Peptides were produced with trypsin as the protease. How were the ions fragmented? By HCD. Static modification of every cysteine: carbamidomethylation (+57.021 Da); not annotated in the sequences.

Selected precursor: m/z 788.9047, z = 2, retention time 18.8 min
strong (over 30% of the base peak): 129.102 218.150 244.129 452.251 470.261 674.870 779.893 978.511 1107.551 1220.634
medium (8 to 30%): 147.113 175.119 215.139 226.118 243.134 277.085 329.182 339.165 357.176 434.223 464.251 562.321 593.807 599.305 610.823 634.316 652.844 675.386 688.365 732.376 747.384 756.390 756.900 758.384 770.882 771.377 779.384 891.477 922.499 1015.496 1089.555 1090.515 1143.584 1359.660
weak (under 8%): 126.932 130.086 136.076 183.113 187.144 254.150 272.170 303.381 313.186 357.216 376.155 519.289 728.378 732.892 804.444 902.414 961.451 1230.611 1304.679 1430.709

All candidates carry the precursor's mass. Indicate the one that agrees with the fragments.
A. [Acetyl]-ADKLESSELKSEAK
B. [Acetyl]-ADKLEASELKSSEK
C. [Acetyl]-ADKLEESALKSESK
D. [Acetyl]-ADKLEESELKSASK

A - [Acetyl]-ADKLESSELKSEAK. Looking at matched b and y ions, we get 21 for A, 11 for B, 11 for C and 11 for D.

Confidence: firm
Assigned peaks: {"y1": 147.113, "y2": 218.150, "y4": 434.223, "y5": 562.321, "y7": 804.444, "y8": 891.477, "y9": 978.511, "y10": 1107.551, "y11": 1220.634, "y11 2+": 610.823, "y12 2+": 674.870, "y13 2+": 732.376, "b3": 357.176, "b4": 470.261, "b5": 599.305, "b8": 902.414, "b9": 1015.496, "b10": 1143.584, "b11": 1230.611, "b12": 1359.660, "b13": 1430.709, "y1-H2O": 129.102, "y1-NH3": 130.086, "y10-H2O": 1089.555, "y10-NH3": 1090.515, "b3-H2O": 339.165, "b4-H2O": 452.251, "a3": 329.182, "p-H2O 2+": 779.893, "int(LE-CO)": 215.139, "int(LE)": 243.134, "int(DK)": 244.129}